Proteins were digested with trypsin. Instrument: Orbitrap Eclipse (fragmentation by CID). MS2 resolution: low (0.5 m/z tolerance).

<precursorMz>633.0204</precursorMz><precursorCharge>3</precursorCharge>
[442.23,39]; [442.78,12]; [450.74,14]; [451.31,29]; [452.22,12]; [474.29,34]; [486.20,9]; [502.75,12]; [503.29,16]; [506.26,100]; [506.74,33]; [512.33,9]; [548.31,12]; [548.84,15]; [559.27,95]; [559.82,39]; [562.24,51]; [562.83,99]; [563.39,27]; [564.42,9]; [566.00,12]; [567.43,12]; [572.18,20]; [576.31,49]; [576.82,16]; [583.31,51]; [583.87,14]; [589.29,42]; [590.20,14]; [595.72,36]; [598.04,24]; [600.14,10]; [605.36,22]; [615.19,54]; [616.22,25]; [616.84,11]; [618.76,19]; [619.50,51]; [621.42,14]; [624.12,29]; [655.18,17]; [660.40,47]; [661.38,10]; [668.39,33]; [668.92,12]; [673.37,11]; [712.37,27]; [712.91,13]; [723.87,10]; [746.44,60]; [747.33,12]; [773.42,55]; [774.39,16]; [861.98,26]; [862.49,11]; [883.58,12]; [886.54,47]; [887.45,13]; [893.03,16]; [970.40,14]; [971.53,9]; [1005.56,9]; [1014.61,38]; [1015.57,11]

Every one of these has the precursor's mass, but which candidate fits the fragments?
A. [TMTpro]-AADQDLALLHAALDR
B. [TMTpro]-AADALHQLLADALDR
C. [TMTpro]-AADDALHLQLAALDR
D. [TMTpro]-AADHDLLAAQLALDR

B = [TMTpro]-AADALHQLLADALDR. b and y ions matched: 5 for A, 18 for B, 6 for C and 8 for D.

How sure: very high, 99%
Fragment ions: b6 2+ = 442.23; y4 = 474.29; b7 2+ = 506.26; b3 = 562.24; b8 2+ = 562.83; y10 2+ = 576.31; y5 = 589.29; y5 13C = 590.20; a4 = 605.36; b9 2+ = 619.50; b10 2+ = 655.18; y6 = 660.40; y6 13C = 661.38; y12 2+ = 668.39; b11 2+ = 712.37; b5 = 746.44; b5 13C = 747.33; y7 = 773.42; y7 13C = 774.39; b14 2+ = 861.98; b6 = 883.58; y8 = 886.54; y8 13C = 887.45; y9 = 1014.61; y9 13C = 1015.57